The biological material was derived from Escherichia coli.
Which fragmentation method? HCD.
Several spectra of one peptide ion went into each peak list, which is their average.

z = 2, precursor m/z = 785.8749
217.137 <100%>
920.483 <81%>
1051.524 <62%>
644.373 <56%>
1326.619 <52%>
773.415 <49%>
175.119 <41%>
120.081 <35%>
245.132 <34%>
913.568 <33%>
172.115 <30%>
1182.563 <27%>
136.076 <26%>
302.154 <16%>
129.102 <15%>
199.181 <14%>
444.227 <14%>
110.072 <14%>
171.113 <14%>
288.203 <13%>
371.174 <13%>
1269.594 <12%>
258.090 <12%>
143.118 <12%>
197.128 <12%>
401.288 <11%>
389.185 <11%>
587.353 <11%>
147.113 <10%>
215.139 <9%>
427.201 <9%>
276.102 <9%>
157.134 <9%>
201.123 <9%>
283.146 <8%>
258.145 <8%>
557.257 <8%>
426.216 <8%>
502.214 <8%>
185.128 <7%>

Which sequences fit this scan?
MLGSMMFEGGEIIR
P(correct): 0.99

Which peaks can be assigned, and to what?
{"120.081": "imm(F)", "143.118": "internal LG-CO", "171.113": "internal LG", "175.119": "y1", "217.137": "a2", "245.132": "b2", "258.090": "internal GSM-H2O", "258.145": "internal LGS", "276.102": "internal GSM", "288.203": "y2", "302.154": "b3", "371.174": "b4-H2O", "389.185": "b4", "401.288": "y3", "502.214": "b5-H2O", "587.353": "y5", "644.373": "y6", "773.415": "y7", "920.483": "y8", "1051.524": "y9", "1182.563": "y10", "1269.594": "y11", "1326.619": "y12"}

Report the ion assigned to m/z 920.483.
The identity of the m/z 920.483 peak is y8: the last 8 residues (FEGGEIIR), charge 1+.

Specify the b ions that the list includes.
b2, b3 and b4.

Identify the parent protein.
Gamma-glutamylputrescine oxidoreductase (puuB, P37906), residues 95 to 108.

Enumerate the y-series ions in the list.
y1, y2, y3, y5, y6, y7, y8, y9, y10, y11 and y12.